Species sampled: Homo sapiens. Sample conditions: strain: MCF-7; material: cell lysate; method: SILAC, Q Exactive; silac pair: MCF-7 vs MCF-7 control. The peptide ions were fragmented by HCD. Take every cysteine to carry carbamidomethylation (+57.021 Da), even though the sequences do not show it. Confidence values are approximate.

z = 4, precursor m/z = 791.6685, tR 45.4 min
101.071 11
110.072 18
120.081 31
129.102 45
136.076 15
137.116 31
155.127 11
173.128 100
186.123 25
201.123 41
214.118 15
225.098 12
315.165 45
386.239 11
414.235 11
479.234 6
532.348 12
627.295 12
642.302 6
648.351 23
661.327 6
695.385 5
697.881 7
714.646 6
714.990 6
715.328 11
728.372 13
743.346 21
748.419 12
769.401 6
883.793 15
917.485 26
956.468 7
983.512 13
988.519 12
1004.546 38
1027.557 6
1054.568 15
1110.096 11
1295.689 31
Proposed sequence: SLNVTYGGHQVPGSPFKVPVHDVTDASKVK (90%)
Mods: none
Precursor error: -0.4 ppm
Share of listed intensity explained: 75%
Bonds covered: 10 of 29
Taxon: Homo sapiens
Explained peaks: imm. Q = 101.071; imm. H = 110.072; imm. F = 120.081; y1-H2O = 129.102; imm. Y = 136.076; a2 = 173.128; int(NV-CO) = 186.123; b2 = 201.123; int(NV) = 214.118; b3 = 315.165; a4 = 386.239; b4 = 414.235; y5 = 532.348; y12++ = 648.351; b6-NH3 = 661.327; y13++ = 697.881; y7 = 748.419; y25+++ = 883.793; y26+++ = 917.485; b19++ = 983.512; y28+++ = 988.519; y19++ = 1004.546; y12 = 1295.689